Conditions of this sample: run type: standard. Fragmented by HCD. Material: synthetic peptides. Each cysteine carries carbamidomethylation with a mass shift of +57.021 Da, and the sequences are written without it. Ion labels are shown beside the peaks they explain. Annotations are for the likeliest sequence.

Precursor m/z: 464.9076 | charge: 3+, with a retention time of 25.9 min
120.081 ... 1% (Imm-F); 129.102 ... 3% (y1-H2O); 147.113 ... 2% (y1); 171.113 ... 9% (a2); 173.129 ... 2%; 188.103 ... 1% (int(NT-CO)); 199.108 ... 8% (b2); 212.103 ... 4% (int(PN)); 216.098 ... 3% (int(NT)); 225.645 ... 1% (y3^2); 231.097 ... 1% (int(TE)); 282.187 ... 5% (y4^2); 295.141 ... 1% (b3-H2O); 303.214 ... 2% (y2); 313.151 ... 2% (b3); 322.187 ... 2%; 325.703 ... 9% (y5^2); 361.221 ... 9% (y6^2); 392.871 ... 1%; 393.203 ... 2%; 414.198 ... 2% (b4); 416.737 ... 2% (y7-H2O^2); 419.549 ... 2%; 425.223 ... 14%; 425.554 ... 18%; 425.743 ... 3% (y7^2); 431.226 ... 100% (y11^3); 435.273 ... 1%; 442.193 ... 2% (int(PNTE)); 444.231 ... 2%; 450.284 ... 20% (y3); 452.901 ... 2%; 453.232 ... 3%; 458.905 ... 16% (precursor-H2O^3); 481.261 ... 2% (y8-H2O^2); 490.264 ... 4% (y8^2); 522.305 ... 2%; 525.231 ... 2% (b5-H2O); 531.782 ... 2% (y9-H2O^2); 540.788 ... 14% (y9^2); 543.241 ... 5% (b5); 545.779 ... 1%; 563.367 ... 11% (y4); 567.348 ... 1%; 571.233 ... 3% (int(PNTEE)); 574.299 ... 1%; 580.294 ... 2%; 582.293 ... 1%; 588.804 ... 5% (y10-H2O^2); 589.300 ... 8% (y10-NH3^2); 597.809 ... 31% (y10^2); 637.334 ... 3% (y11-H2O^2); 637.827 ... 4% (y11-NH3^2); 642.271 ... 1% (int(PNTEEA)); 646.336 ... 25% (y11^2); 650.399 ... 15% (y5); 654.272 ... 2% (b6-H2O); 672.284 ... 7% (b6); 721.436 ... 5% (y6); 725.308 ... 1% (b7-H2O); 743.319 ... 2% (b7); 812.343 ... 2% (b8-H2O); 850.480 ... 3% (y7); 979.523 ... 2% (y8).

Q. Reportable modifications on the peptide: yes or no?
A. Nope.

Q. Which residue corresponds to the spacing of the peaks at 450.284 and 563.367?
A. The spacing of 113.083 matches leucine or isoleucine (L/I), whose residue mass is 113.084.

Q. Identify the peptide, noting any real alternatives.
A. TPNTEEASLFRK 0.99